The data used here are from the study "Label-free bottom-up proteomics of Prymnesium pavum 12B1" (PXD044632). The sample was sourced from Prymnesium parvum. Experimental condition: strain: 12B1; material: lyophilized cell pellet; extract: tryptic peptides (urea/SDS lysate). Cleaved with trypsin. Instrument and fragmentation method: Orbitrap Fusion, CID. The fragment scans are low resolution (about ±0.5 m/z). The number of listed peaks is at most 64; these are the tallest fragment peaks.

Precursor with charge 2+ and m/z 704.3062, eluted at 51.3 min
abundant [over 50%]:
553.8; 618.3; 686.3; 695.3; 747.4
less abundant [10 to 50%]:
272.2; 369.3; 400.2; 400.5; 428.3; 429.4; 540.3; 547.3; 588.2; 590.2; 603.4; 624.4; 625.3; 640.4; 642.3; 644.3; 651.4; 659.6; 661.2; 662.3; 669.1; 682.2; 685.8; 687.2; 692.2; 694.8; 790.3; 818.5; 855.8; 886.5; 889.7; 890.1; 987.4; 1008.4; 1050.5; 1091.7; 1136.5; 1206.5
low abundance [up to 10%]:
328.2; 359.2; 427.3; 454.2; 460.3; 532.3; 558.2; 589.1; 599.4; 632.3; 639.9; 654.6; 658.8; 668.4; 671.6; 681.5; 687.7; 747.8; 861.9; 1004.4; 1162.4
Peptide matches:
1. NSDSDAAEAFQPR [0.99]
Mods: none | Monoisotopic mass: 1406.6062 Da | Mass error: -6.0 ppm | Intensity explained: 46% | Backbone bonds with an ion: 9 of 12 | Protein match: Vesicle-fusing ATPase (AB1Y20_010555, A0AB34IRU6) | Position in protein: 39-51 | Neutral mass: 1406.598 Da | Order not shown by the fragments: N1-S2, D5-A6, P12-R13
Fragment matches:
272.2,y2
400.2,y3
547.3,y4
590.2,b6
618.3,y5
661.2,b7
662.3,b7 M+1
695.3,p-H2O 2+
747.4,y6
790.3,b8
818.5,y7
987.4,y9-NH3
1004.4,y9
1008.4,b10
1091.7,y10
1136.5,b11
1206.5,y11